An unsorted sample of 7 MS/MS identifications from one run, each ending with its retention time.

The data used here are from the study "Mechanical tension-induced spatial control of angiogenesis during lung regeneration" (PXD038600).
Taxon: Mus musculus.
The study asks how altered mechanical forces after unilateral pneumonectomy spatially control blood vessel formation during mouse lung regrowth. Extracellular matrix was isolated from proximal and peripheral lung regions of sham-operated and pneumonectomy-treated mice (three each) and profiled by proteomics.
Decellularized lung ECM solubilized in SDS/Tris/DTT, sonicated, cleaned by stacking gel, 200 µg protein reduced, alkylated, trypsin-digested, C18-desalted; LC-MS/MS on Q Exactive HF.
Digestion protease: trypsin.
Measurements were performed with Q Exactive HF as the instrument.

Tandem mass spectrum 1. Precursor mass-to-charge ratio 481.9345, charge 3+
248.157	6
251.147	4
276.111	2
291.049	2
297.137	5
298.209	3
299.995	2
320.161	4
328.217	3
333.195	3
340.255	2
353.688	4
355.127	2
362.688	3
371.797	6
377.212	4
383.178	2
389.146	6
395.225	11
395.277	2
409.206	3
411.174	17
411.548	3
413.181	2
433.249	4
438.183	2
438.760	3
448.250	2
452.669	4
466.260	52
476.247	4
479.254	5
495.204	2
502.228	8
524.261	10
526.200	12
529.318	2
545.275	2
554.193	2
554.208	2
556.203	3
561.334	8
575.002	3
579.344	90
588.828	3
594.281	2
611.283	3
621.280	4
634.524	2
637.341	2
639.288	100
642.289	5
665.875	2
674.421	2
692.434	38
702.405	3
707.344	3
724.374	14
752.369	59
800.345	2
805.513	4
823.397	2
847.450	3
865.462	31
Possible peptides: {"IHC[+57.0215]LDILLAFTK": "near certain, 99%"}
Assignments:
248.157	6	y2
251.147	4	b2
276.111	2	?
291.049	2	?
297.137	5	?
298.209	3	LLA internal
299.995	2	?
320.161	4	?
328.217	3	?
333.195	3	?
340.255	2	ILL internal
353.688	4	?
355.127	2	?
362.688	3	?
371.797	6	?
377.212	4	y3-H2O
383.178	2	a3
389.146	6	C[+57.0215]LD internal
395.225	11	y3
395.277	2	?
409.206	3	?
411.174	17	b3
411.548	3	?
413.181	2	?
433.249	4	?
438.183	2	?
438.760	3	?
448.250	2	y4-H2O
452.669	4	?
466.260	52	y4
476.247	4	?
479.254	5	?
495.204	2	?
502.228	8	C[+57.0215]LDI internal
524.261	10	b4
526.200	12	HC[+57.0215]LD internal
529.318	2	?
545.275	2	?
554.193	2	?
554.208	2	?
556.203	3	?
561.334	8	y5-H2O
575.002	3	?
579.344	90	y5
588.828	3	y10-NH3++
594.281	2	?
611.283	3	?
621.280	4	b5-H2O
634.524	2	?
637.341	2	?
639.288	100	b5
642.289	5	?
665.875	2	?
674.421	2	y6-H2O
692.434	38	y6
702.405	3	?
707.344	3	?
724.374	14	a6
752.369	59	b6
800.345	2	?
805.513	4	y7
823.397	2	?
847.450	3	b7-H2O
865.462	31	b7
RT (min): 50.8

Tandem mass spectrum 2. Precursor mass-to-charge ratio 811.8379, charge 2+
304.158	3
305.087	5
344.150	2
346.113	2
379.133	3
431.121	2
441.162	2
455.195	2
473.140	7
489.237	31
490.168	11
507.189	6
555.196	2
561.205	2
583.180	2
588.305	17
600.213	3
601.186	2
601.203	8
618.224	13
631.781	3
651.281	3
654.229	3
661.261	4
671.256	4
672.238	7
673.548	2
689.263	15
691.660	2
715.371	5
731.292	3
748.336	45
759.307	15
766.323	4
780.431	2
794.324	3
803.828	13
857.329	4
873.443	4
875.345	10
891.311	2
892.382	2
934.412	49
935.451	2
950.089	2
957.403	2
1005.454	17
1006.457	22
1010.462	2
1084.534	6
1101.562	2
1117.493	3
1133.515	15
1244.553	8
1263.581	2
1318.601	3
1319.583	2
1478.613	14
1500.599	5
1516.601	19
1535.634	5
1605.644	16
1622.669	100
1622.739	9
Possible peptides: {"SGC[+57.0215]GQQAWC[+57.0215]VGQER": "near certain, 99%"}
Assignments:
304.158	3	y2
305.087	5	b3
344.150	2	?
346.113	2	C[+57.0215]GQ internal
379.133	3	?
431.121	2	?
441.162	2	?
455.195	2	?
473.140	7	b5-NH3
489.237	31	y4
490.168	11	b5
507.189	6	?
555.196	2	?
561.205	2	?
583.180	2	?
588.305	17	y5
600.213	3	b6-H2O
601.186	2	?
601.203	8	b6-NH3
618.224	13	b6
631.781	3	?
651.281	3	y11-NH3++
654.229	3	?
661.261	4	?
671.256	4	b7-H2O
672.238	7	b7-NH3
673.548	2	?
689.263	15	b7
691.660	2	?
715.371	5	?
731.292	3	y12-NH3++
748.336	45	y6
759.307	15	?
766.323	4	?
780.431	2	?
794.324	3	?
803.828	13	?
857.329	4	b8-H2O
873.443	4	?
875.345	10	b8
891.311	2	?
892.382	2	?
934.412	49	y7
935.451	2	?
950.089	2	?
957.403	2	?
1005.454	17	y8
1006.457	22	?
1010.462	2	?
1084.534	6	?
1101.562	2	?
1117.493	3	?
1133.515	15	y9
1244.553	8	?
1263.581	2	?
1318.601	3	?
1319.583	2	?
1478.613	14	y12
1500.599	5	?
1516.601	19	?
1535.634	5	y13
1605.644	16	?
1622.669	100	prec
1622.739	9	?
RT (min): 23.1

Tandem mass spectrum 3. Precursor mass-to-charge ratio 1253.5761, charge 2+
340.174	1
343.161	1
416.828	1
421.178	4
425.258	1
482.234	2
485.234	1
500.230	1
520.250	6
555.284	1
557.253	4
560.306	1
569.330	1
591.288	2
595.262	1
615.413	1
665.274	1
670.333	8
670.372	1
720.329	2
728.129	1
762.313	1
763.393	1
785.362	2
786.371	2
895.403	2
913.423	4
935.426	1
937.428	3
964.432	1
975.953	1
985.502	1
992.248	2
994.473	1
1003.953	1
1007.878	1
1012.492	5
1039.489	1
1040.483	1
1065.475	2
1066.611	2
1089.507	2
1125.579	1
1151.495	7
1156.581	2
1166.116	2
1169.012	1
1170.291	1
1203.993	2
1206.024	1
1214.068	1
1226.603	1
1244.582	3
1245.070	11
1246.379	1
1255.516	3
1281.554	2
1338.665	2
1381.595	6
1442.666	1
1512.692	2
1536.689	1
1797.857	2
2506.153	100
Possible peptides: {"EAEVQIDQVLTESESQEAVMDR": "near certain, 99%"}
Assignments:
340.174	1	?
343.161	1	DQV internal
416.828	1	?
421.178	4	y3
425.258	1	?
482.234	2	?
485.234	1	QIDQ internal
500.230	1	?
520.250	6	y4
555.284	1	?
557.253	4	b5
560.306	1	?
569.330	1	?
591.288	2	y5
595.262	1	?
615.413	1	?
665.274	1	?
670.333	8	b6
670.372	1	?
720.329	2	y6
728.129	1	?
762.313	1	?
763.393	1	?
785.362	2	b7
786.371	2	?
895.403	2	b8-H2O
913.423	4	b8
935.426	1	y8
937.428	3	?
964.432	1	?
975.953	1	?
985.502	1	?
992.248	2	?
994.473	1	b9-H2O
1003.953	1	?
1007.878	1	?
1012.492	5	b9
1039.489	1	y18++
1040.483	1	?
1065.475	2	?
1066.611	2	?
1089.507	2	?
1125.579	1	b10
1151.495	7	y10
1156.581	2	?
1166.116	2	?
1169.012	1	?
1170.291	1	?
1203.993	2	?
1206.024	1	?
1214.068	1	?
1226.603	1	b11
1244.582	3	prec-H2O++
1245.070	11	prec-NH3++
1246.379	1	?
1255.516	3	?
1281.554	2	?
1338.665	2	b12-NH3
1381.595	6	y12
1442.666	1	b13
1512.692	2	?
1536.689	1	?
1797.857	2	?
2506.153	100	prec
RT (min): 46.8

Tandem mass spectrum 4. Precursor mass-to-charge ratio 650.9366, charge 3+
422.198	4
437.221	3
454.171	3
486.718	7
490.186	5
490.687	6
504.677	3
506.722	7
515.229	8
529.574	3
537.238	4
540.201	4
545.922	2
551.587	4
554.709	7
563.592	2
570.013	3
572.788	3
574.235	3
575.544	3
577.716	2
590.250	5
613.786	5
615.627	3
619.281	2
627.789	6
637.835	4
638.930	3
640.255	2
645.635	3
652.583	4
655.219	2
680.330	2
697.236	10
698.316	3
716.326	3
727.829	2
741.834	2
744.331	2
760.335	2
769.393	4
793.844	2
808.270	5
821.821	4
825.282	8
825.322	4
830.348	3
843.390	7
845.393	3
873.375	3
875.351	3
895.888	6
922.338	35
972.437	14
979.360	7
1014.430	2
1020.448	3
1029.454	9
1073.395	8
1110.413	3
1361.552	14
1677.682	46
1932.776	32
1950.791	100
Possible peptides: {"C[+57.0215]LC[+57.0215]RPGVEGPQC[+57.0215]DSC[+57.0215]R": "near certain, 99%"}
Assignments:
422.198	4	b7++
437.221	3	?
454.171	3	?
486.718	7	b8++
490.186	5	y8++
490.687	6	?
504.677	3	?
506.722	7	b9-NH3++
515.229	8	b9++
529.574	3	?
537.238	4	?
540.201	4	?
545.922	2	?
551.587	4	?
554.709	7	y9++
563.592	2	?
570.013	3	?
572.788	3	?
574.235	3	?
575.544	3	?
577.716	2	?
590.250	5	b4
613.786	5	?
615.627	3	?
619.281	2	b11-NH3++
627.789	6	b11++
637.835	4	?
638.930	3	?
640.255	2	?
645.635	3	?
652.583	4	?
655.219	2	?
680.330	2	?
697.236	10	y5
698.316	3	?
716.326	3	a6
727.829	2	?
741.834	2	?
744.331	2	b6
760.335	2	?
769.393	4	?
793.844	2	?
808.270	5	y6-NH3
821.821	4	?
825.282	8	y6
825.322	4	?
830.348	3	y14-H2O++
843.390	7	b7
845.393	3	?
873.375	3	?
875.351	3	?
895.888	6	y15++
922.338	35	y7
972.437	14	b8
979.360	7	y8
1014.430	2	?
1020.448	3	?
1029.454	9	b9
1073.395	8	?
1110.413	3	?
1361.552	14	y12
1677.682	46	y14
1932.776	32	?
1950.791	100	prec
RT (min): 18.8

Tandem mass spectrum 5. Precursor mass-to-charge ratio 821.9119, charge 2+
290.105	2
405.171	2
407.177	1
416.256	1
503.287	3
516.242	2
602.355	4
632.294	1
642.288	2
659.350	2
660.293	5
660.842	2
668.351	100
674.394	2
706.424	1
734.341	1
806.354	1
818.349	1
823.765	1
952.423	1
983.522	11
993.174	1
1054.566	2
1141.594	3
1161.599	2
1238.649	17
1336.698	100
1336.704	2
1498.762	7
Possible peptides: {"GSYPPSAYFAVSQLR": "near certain, 99%"}
Assignments:
290.105	2	?
405.171	2	b4
407.177	1	?
416.256	1	y3
503.287	3	y4
516.242	2	PPSAY internal
602.355	4	y5
632.294	1	a7
642.288	2	b7-H2O
659.350	2	y12-H2O++
660.293	5	b7
660.842	2	?
668.351	100	y12++
674.394	2	?
706.424	1	?
734.341	1	?
806.354	1	?
818.349	1	?
823.765	1	?
952.423	1	b9-H2O
983.522	11	y8
993.174	1	?
1054.566	2	y9
1141.594	3	y10
1161.599	2	?
1238.649	17	y11
1336.698	100	?
1336.704	2	?
1498.762	7	y13
RT (min): 44.1

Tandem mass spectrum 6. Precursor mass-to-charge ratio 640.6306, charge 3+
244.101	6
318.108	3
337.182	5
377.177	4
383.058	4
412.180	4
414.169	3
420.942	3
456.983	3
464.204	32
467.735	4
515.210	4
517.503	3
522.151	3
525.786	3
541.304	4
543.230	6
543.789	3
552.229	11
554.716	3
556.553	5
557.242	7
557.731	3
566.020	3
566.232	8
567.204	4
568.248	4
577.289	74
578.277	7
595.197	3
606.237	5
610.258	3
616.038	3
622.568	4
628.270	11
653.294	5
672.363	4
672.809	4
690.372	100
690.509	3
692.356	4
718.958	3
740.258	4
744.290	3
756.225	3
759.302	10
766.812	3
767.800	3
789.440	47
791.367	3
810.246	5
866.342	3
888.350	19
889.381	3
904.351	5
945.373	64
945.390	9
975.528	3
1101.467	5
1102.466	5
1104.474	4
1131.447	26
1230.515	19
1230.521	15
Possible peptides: {"HEFVDMEGWVLLSSDR": "near certain, 99%"}
Assignments:
244.101	6	?
318.108	3	MEG internal
337.182	5	y6-NH3++
377.177	4	y3
383.058	4	?
412.180	4	?
414.169	3	b3
420.942	3	?
456.983	3	?
464.204	32	y4
467.735	4	?
515.210	4	?
517.503	3	?
522.151	3	?
525.786	3	?
541.304	4	?
543.230	6	?
543.789	3	?
552.229	11	?
554.716	3	?
556.553	5	?
557.242	7	?
557.731	3	?
566.020	3	?
566.232	8	b9++
567.204	4	?
568.248	4	?
577.289	74	y5
578.277	7	?
595.197	3	?
606.237	5	?
610.258	3	b5-H2O
616.038	3	?
622.568	4	?
628.270	11	b5
653.294	5	?
672.363	4	y6-H2O
672.809	4	?
690.372	100	y6
690.509	3	?
692.356	4	?
718.958	3	?
740.258	4	?
744.290	3	?
756.225	3	?
759.302	10	b6
766.812	3	?
767.800	3	?
789.440	47	y7
791.367	3	?
810.246	5	?
866.342	3	?
888.350	19	b7
889.381	3	?
904.351	5	?
945.373	64	b8
945.390	9	?
975.528	3	y8
1101.467	5	?
1102.466	5	?
1104.474	4	?
1131.447	26	b9
1230.515	19	?
1230.521	15	b10
RT (min): 50.3

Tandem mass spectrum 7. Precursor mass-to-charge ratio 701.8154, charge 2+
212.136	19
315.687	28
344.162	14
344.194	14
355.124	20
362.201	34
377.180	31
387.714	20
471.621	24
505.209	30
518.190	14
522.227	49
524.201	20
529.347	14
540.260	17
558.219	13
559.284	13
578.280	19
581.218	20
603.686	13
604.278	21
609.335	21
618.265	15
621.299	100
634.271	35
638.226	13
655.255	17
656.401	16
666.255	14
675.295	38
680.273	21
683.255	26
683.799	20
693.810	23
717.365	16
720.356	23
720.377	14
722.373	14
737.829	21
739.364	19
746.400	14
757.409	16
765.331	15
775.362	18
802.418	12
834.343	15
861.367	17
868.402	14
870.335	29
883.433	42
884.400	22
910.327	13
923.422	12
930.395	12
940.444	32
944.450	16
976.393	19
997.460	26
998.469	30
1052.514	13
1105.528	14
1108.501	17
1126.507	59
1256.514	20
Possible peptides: {"FEEGGYVVC[+57.0215]NTK": "near certain, 99%"}
Assignments:
212.136	19	?
315.687	28	?
344.162	14	?
344.194	14	y3-H2O
355.124	20	?
362.201	34	y3
377.180	31	GGYV internal
387.714	20	?
471.621	24	?
505.209	30	y4-NH3
518.190	14	?
522.227	49	y4
524.201	20	?
529.347	14	?
540.260	17	?
558.219	13	?
559.284	13	?
578.280	19	?
581.218	20	?
603.686	13	?
604.278	21	y5-NH3
609.335	21	?
618.265	15	?
621.299	100	y5
634.271	35	?
638.226	13	?
655.255	17	?
656.401	16	?
666.255	14	?
675.295	38	?
680.273	21	?
683.255	26	b6
683.799	20	?
693.810	23	?
717.365	16	?
720.356	23	?
720.377	14	y6
722.373	14	?
737.829	21	?
739.364	19	?
746.400	14	?
757.409	16	?
765.331	15	?
775.362	18	?
802.418	12	?
834.343	15	?
861.367	17	?
868.402	14	?
870.335	29	?
883.433	42	y7
884.400	22	?
910.327	13	?
923.422	12	y8-NH3
930.395	12	?
940.444	32	y8
944.450	16	?
976.393	19	?
997.460	26	y9
998.469	30	y9 iso1
1052.514	13	?
1105.528	14	?
1108.501	17	y10-H2O
1126.507	59	y10
1256.514	20	b11
RT (min): 26.3